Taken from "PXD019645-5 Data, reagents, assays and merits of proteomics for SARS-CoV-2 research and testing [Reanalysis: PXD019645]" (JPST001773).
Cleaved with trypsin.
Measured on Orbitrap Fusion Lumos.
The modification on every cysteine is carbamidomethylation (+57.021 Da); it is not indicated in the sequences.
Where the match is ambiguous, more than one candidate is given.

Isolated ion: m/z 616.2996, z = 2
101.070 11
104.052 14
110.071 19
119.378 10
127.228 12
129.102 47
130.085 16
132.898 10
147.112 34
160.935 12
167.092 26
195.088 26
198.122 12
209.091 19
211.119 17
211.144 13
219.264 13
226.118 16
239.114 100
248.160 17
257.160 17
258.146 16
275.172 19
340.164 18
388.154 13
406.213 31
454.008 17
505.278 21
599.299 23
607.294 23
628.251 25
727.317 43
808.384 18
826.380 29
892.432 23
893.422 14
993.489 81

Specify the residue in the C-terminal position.
Lysine, i.e. K.

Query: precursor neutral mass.
The m/z less the proton mass (1.00728), all multiplied by 2, is 1230.585 Da.

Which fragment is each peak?
y1 at 147.112, y2 at 275.172, y3 at 406.213, y4 at 505.278, y7 at 892.432, y8 at 993.489, b2 at 239.114, b3 at 340.164, b5 at 628.251, b6 at 727.317, b7 at 826.380, y1-H2O at 129.102, y1-NH3 at 130.085, y2-H2O at 257.160, y2-NH3 at 258.146, b7-H2O at 808.384, a2 at 211.119, precursor-H2O++ at 607.294, imm. Q at 101.070, imm. M at 104.052, imm. H at 110.071

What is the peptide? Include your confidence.
  THTCQVVMQK: 99%

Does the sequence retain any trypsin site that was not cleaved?
It has none.

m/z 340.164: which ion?
m/z 340.164, ion b3, the first 3 residues (THT), charge 1+.

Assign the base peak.
The ion observed at m/z 239.114 is b2. It represents the first 2 residues (TH), charge 1+.